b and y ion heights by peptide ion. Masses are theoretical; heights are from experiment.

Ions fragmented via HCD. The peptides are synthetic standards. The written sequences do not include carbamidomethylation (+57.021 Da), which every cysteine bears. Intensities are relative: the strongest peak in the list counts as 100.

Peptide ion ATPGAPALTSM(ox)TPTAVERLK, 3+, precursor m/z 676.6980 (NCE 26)
```text
173.092	16.1 b2
398.203	6.5 b5
457.277	12.9 y8++
624.834	6.5 y11++
675.358	6.5 y12++
715.446	3.2 y6
731.900	6.5 y13++
767.419	3.2 y14++
815.945	100.0 y15++
851.464	12.9 y16++
879.975	25.8 y17++
913.547	12.9 y8
928.501	96.8 y18++
1014.594	3.2 y9
```

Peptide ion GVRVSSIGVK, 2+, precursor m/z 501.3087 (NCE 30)
```text
147.113	74.0 y1
157.097	4.0 b2
246.181	13.0 y2
303.203	21.0 y3
313.198	5.0 b3
378.722	4.0 b8++
416.287	4.0 y4
499.299	3.0 b5
503.319	1.0 y5
586.331	11.0 b6
590.351	5.0 y6
689.419	8.0 y7
699.415	19.0 b7
756.436	100.0 b8
855.505	63.0 b9
```

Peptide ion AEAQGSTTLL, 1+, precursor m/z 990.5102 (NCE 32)
```text
201.087	100.0 b2
245.186	18.0 y2
272.124	72.0 b3
346.234	7.0 y3
400.183	52.0 b4
447.281	4.0 y4
457.204	61.0 b5
544.236	36.0 b6
591.335	2.0 y6
645.284	11.0 b7
719.393	10.0 y7
746.332	17.0 b8
790.430	6.0 y8
859.416	8.0 b9
```

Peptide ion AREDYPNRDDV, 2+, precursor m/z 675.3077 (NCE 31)
```text
228.146	7.0 b2
472.215	98.0 b4
501.741	12.0 b8++
559.255	40.0 b9++
616.768	100.0 b10++
635.278	24.0 b5
715.337	18.0 y6
878.400	72.0 y7
993.427	9.0 y8
1122.470	14.0 y9
```

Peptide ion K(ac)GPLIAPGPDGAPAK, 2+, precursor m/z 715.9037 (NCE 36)
```text
147.113	6.0 y1
218.150	4.0 y2
228.134	24.0 b2
315.203	37.0 y3
325.187	31.0 b3
386.240	6.0 y4
405.211	4.0 y9++
438.271	18.0 b4
440.730	1.0 y10++
443.261	27.0 y5
551.355	6.0 b5
558.288	1.0 y6
622.392	4.0 b6
655.341	14.0 y7
712.362	18.0 y8
809.415	100.0 y9
880.452	51.0 y10
993.536	14.0 y11
1106.620	3.0 y12
1203.673	4.0 y13
1260.695	3.0 y14
```

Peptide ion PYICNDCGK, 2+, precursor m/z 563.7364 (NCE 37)
```text
147.113	11.0 y1
204.134	20.0 y2
261.123	95.0 b2
364.165	86.0 y3
374.207	8.0 b3
479.192	33.0 y4
534.238	4.0 b4
593.235	41.0 y5
648.281	1.0 b5
753.265	100.0 y6
763.308	3.0 b6
866.349	75.0 y7
1029.413	37.0 y8
```

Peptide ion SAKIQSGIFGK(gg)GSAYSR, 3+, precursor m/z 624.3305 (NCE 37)
```text
159.076	4.0 b2
175.119	10.0 y1
262.151	4.0 y2
287.171	6.0 b3
400.255	11.0 b4
425.214	8.0 y3
441.725	5.0 y7++
470.236	3.0 y8++
496.251	12.0 y4
528.314	4.0 b5
543.770	3.0 y9++
583.283	21.0 y5
615.346	3.0 b6
640.305	100.0 y6
672.367	8.0 b7
785.452	5.0 b8
882.443	14.0 y7
939.464	38.0 y8
1086.533	23.0 y9
1256.638	2.0 y11
1343.670	5.0 y12
```

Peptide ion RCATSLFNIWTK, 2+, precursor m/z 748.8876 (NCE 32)
```text
147.113	34.4 y1
248.160	75.0 y2
418.708	15.6 b7++
434.240	68.8 y3
475.729	21.9 b8++
489.224	3.1 b4
532.271	15.6 b9++
547.324	9.4 y4
576.256	9.4 b5
625.311	15.6 b10++
661.367	12.5 y5
675.835	9.4 b11++
689.340	46.9 b6
808.435	12.5 y6
836.408	37.5 b7
950.451	100.0 b8
1063.535	100.0 b9
1249.615	37.5 b10
1350.662	12.5 b11
```